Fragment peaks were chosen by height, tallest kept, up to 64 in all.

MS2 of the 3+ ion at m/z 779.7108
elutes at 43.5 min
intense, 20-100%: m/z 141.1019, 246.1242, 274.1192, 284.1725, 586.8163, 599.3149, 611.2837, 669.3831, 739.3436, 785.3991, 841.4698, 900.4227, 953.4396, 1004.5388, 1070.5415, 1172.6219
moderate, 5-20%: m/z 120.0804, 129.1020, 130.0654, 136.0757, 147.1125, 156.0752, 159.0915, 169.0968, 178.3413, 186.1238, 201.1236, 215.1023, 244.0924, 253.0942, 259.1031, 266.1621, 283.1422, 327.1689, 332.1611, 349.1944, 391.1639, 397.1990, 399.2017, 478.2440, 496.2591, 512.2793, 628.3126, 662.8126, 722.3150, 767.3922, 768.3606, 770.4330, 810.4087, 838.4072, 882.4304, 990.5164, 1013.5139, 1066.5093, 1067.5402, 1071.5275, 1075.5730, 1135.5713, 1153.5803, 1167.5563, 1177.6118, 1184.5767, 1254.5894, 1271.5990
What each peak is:
- y1 +K, 147.1125
- y2 +H, 284.1725
- y3 +D, 399.2017
- y4 +L, 512.2793
- y5 +S, 599.3149
- y6 +W, 785.3991
- y7 +D, 900.4227
- y8 +L, 1013.5139
- y9 +G, 1070.5415
- y10 +N, 1184.5767
- y11 +S, 1271.5990
- b1 +(+57.02)-K, 186.1238
- b3 +YF, 496.2591
- b4 +D, 611.2837
- b5 +Q, 739.3436
- b6 +V, 838.4072
- b7 +D, 953.4396
- b8 +I, 1066.5093
- b11++ +SNG, 662.8126
- y1-H2O, 129.1020
- y2-H2O, 266.1621
- y6-H2O, 767.3922
- y6-NH3, 768.3606
- y10-NH3, 1167.5563
- y11-NH3, 1254.5894
- b2-NH3, 332.1611
- b3-H2O, 478.2440
- b5-NH3, 722.3150
- internal IS, 201.1236
- internal VD, 215.1023
- internal DQ, 244.0924
- internal WS-CO, 246.1242
- internal DH, 253.0942
- internal SNG, 259.1031
- internal WS, 274.1192
- internal FDQ, 391.1639
- imm F, 120.0804
- imm Y, 136.0757
- imm W, 159.0915
Best hit: (+57.02)-KYFDQVDISNGLDWSLDHK, uncertain; alternatively K(+57.02)YFDQVDISNGLDWSLDHK, outside chance
Localization is not certain.
From protein: Regucalcin (Rgn, Q64374); Residues: 145-163; Protein's organism: Mus musculus; Measured neutral mass: 2336.111 Da

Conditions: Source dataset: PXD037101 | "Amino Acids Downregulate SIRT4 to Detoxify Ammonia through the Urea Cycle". The sample material stems from Mus musculus. The sample: material: liver; extract: carbamyl-lysine peptide immunoenrichment. The protease here was trypsin. MS2 spectra: HCD, acquired on Orbitrap Fusion Lumos.